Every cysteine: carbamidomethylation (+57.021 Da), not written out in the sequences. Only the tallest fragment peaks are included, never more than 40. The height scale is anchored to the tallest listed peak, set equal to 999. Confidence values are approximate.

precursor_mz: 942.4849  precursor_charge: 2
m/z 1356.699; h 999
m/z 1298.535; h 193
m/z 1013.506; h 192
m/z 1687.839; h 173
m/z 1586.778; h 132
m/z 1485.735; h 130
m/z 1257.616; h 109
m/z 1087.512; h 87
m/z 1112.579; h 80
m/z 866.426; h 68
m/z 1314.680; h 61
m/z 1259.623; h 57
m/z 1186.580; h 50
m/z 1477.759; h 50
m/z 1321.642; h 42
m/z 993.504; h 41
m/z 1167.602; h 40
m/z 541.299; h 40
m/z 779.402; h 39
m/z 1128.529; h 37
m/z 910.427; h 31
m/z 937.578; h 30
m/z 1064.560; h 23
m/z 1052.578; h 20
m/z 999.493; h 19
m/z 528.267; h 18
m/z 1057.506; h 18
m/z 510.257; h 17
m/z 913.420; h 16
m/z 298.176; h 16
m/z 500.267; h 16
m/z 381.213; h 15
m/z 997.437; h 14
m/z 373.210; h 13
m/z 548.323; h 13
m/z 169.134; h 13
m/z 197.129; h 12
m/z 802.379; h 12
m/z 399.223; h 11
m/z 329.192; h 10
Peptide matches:
1. PVTTEPFVFSSGSPYIR - very high, 99%
Cleavages seen: 10 of 16; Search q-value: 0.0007; Neutral mass: 1882.955 Da
Peak labels:
m/z 169.134: a2+
m/z 197.129: b2+
m/z 298.176: b3+
m/z 381.213: b4-H2O+
m/z 399.223: b4+
m/z 510.257: b5-H2O+
m/z 528.267: b5+
m/z 548.323: y4+
m/z 779.402: y7+
m/z 866.426: y8+
m/z 1013.506: y9+
m/z 1112.579: y10+
m/z 1259.623: y11+
m/z 1356.699: y12+
m/z 1485.735: y13+
m/z 1586.778: y14+
m/z 1687.839: y15+

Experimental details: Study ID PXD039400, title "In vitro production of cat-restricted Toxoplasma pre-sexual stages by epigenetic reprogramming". Species listed for the study: Homo sapiens and Toxoplasma gondii RH. Recorded for this sample: strain: RH AP2XII-1 mAID / AP2XI-2 mAID; material: infected human foreskin fibroblast cells; genotype: AP2XII-1 and AP2XI-2 conditional double knockdown (auxin-inducible degron); treatment: indole-3-acetic acid (AP2 depletion); time: 48 h; medium: DMEM with 10% fetal bovine serum. Proteins were proteolysed with trypsin. The mass spectrometer used for acquisition was Q Exactive HF.